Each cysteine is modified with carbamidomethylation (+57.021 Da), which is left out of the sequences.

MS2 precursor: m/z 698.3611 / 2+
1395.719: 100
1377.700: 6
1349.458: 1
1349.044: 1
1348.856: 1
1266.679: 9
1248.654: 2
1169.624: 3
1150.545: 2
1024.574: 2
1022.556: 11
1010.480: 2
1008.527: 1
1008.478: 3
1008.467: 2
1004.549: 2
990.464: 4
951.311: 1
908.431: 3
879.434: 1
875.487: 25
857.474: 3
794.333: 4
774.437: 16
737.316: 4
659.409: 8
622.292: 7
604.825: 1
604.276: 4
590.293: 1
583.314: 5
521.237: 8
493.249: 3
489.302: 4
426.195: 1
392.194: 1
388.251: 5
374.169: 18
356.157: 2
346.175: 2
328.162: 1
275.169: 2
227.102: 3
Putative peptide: FPGLNENLRWK and a sodium ion in place of a proton (+21.982 Da), position not fixed by the fragments
Conf.: 30%
Neutral mass: 1394.708 Da
Matched peaks: 489.302 [y3] | 794.333 [b7] | 1248.654 [y10] | 1395.719 [precursor]

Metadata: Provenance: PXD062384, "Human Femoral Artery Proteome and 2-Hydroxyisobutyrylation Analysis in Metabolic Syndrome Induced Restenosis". The material is from Homo sapiens. The protein sample was treated with trypsin for digestion. Instrument used: timsTOF Pro. Where isotope peaks gave a fragment's charge, it was converted to its singly charged m/z.